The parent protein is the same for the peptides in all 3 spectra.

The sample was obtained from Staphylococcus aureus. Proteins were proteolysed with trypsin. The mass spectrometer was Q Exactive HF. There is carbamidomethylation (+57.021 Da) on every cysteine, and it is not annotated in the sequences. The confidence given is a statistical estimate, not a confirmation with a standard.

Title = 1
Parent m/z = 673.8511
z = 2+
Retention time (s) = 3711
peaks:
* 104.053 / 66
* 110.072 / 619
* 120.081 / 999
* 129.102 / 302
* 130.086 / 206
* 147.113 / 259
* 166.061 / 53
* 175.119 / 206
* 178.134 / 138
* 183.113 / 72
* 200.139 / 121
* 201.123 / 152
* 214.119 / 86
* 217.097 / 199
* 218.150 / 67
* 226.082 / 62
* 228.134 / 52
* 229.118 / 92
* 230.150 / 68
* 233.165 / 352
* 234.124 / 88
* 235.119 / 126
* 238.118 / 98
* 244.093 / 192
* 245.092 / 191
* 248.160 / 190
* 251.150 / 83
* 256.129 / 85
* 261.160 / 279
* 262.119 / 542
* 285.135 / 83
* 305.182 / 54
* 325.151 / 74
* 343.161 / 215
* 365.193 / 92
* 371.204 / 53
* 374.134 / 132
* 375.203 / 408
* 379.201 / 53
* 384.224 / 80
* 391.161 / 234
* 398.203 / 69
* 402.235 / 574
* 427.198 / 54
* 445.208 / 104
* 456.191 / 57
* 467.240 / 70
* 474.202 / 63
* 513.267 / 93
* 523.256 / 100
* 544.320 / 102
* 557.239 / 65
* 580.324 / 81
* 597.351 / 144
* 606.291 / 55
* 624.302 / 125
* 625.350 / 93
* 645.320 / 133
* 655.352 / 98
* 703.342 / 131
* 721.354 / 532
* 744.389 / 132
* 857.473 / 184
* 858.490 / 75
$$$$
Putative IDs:
- FNEVLVNEPSAK - confident, 99%
Labelled peaks: 120.081 -> F immonium; 129.102 -> y1-H2O; 130.086 -> y1-NH3; 147.113 -> y1; 200.139 -> y2-H2O; 201.123 -> y2-NH3; 218.150 -> y2; 234.124 -> a2; 238.118 -> internal-PSA-H2O; 245.092 -> b2-NH3; 256.129 -> internal-PSA; 262.119 -> b2; 305.182 -> y3; 325.151 -> internal-NEV-H2O; 343.161 -> internal-NEV; 374.134 -> b3-NH3; 384.224 -> y4-H2O; 391.161 -> b3; 402.235 -> y4; 513.267 -> y5-H2O; 645.320 -> y6; 744.389 -> y7; 857.473 -> y8

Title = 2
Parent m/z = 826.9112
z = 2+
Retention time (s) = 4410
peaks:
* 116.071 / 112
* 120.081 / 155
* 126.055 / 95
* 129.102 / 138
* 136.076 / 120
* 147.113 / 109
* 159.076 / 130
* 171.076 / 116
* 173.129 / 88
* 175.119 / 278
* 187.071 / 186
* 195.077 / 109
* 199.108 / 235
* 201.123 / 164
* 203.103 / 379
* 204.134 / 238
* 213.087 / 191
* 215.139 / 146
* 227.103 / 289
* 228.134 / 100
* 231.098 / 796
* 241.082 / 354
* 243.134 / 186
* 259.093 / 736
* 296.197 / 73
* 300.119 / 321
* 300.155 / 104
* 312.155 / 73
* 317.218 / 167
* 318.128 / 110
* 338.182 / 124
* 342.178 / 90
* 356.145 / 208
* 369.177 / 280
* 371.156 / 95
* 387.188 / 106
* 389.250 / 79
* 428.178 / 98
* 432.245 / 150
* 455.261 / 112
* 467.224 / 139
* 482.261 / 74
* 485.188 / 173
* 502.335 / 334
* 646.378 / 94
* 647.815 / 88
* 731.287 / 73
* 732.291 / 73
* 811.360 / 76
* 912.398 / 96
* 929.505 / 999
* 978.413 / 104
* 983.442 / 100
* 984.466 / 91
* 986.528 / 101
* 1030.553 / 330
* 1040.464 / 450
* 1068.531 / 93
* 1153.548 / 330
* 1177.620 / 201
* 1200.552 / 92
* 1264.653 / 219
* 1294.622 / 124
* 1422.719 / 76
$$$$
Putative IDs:
- GEISIIGATTQDEYR - confident, 99%
Labelled peaks: 136.076 -> Y immonium; 159.076 -> a2; 175.119 -> y1; 187.071 -> b2; 300.155 -> b3; 338.182 -> y2; 369.177 -> b4-H2O; 387.188 -> b4; 467.224 -> y3; 482.261 -> b5-H2O; 811.360 -> y6; 912.398 -> y7; 983.442 -> y8; 1040.464 -> y9; 1153.548 -> y10

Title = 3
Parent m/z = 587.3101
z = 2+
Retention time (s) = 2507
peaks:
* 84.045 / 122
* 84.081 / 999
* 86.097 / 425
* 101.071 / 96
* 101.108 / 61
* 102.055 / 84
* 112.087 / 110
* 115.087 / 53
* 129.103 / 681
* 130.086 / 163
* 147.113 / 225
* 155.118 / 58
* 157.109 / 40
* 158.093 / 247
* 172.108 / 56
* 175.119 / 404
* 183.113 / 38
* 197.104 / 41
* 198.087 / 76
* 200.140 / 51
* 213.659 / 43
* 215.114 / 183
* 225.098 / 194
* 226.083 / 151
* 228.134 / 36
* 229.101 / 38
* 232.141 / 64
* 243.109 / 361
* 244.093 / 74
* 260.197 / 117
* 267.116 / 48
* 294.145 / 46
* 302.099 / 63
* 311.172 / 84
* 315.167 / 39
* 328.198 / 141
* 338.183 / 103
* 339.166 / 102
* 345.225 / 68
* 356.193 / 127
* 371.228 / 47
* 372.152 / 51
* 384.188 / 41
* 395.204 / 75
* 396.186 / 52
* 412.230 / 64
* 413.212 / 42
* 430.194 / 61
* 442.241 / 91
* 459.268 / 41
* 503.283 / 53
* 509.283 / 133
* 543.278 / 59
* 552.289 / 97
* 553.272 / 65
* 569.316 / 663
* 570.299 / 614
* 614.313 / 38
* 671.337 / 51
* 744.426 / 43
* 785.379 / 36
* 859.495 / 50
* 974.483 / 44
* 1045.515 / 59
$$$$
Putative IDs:
- KADDIQNEIK - confident, 99%
Labelled peaks: 84.045 -> E-H2O immonium; 84.081 -> K-NH3 immonium; 86.097 -> L/I immonium; 101.071 -> Q immonium; 101.108 -> a1; 102.055 -> E immonium; 129.103 -> y1-H2O; 130.086 -> y1-NH3; 147.113 -> y1; 183.113 -> b2-NH3; 200.140 -> b2; 260.197 -> y2; 315.167 -> b3; 371.228 -> y3-H2O; 384.188 -> b7-H2O++; 430.194 -> b4; 503.283 -> y4; 543.278 -> b5; 614.313 -> y5-NH3; 671.337 -> b6; 744.426 -> y6; 785.379 -> b7; 974.483 -> y8; 1045.515 -> y9

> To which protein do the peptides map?
ATP-dependent Clp protease ATP-binding subunit ClpL (clpL, Q99R88).

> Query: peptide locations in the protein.
GEISIIGATTQDEYR (228-242), FNEVLVNEPSAK (255-266), KADDIQNEIK (357-366).

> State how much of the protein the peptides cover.
Of the 701 residues in the protein, the peptides cover 37, or 5%.